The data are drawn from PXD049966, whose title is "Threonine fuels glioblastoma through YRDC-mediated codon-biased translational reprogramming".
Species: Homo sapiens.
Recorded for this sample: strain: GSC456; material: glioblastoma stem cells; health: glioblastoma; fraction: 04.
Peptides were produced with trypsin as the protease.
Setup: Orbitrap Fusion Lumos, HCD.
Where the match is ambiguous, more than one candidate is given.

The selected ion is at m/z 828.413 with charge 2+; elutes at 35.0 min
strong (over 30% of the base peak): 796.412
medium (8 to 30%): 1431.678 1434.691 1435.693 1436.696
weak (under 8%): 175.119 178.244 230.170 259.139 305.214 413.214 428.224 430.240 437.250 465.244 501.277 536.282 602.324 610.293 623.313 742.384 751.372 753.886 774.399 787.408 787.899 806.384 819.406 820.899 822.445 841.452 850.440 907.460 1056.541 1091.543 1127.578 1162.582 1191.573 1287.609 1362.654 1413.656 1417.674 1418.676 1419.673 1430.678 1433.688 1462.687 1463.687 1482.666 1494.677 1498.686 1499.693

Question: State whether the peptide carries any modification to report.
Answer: Yes, it carries a TMTpro tag on the N-terminus, carbamidomethylation on C1 and oxidation on M7.

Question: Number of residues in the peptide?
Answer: It contains 13 residues.

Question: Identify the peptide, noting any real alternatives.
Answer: (tmtpro)-C(cam)ASQVGM(ox)TAPGTR, probability 0.99

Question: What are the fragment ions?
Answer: 175.119 = y1, 430.240 = y4, 501.277 = y5, 602.324 = y6, 806.384 = y8, 1191.573 = y12, 465.244 = b1, 536.282 = b2, 623.313 = b3, 751.372 = b4, 850.440 = b5, 907.460 = b6, 259.139 = y2-NH3, 413.214 = y4-NH3, 742.384 = y8-CH4SO, 841.452 = y9-CH4SO, 1056.541 = y11-CH4SO, 1127.578 = y12-CH4SO, 1091.543 = b8-CH4SO, 1162.582 = b9-CH4SO, 1362.654 = b11-H2O, 1463.687 = b12-H2O, 437.250 = a1, 822.445 = a5, 796.412 = precursor-CH4SO²⁺, 819.406 = precursor-H2O²⁺, 305.214 = intact tag

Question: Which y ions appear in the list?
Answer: y1, y4, y5, y6, y8 and y12.

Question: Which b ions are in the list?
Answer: b1, b2, b3, b4, b5 and b6.

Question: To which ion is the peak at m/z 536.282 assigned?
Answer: m/z 536.282, ion b2, the first 2 residues (CA), charge 1+.